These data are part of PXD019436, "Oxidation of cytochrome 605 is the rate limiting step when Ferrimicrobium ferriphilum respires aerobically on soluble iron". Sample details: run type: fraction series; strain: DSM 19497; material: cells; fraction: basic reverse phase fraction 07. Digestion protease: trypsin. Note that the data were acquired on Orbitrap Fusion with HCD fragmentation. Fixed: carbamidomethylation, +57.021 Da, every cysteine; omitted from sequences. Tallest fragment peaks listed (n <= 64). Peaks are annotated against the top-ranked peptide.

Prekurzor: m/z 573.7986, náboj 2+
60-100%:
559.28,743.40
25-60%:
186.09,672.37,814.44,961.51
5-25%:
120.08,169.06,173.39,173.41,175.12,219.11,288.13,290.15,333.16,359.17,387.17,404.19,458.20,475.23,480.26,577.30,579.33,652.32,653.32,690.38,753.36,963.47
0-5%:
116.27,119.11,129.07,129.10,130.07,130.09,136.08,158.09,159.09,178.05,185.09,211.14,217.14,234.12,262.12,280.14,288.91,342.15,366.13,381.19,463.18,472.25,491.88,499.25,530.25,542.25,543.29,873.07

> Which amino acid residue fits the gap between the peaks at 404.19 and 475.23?
Observed difference: 71.04. Matching residue: alanine (A). Residue mass: 71.04.

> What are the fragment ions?
175.12 is y1 +R; 290.15 is y2 +D; 559.28 is y5 +PAT; 280.14 is y5(2+); 672.37 is y6 +L; 743.40 is y7 +A; 814.44 is y8 +A; 961.51 is y9 +F; 186.09 is b2 +AN; 333.16 is b3 +F; 404.19 is b4 +A; 475.23 is b5 +A; 542.25 is y5-NH3; 472.25 is y9-H2O(2+); 169.06 is b2-NH3; 387.17 is b4-NH3; 458.20 is b5-NH3; 158.09 is a2; 219.11 is internal FA; 234.12 is internal NF-CO; 262.12 is internal NF; 120.08 is imm(F)

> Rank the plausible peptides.
ANFAALPATDR
Probability: 99%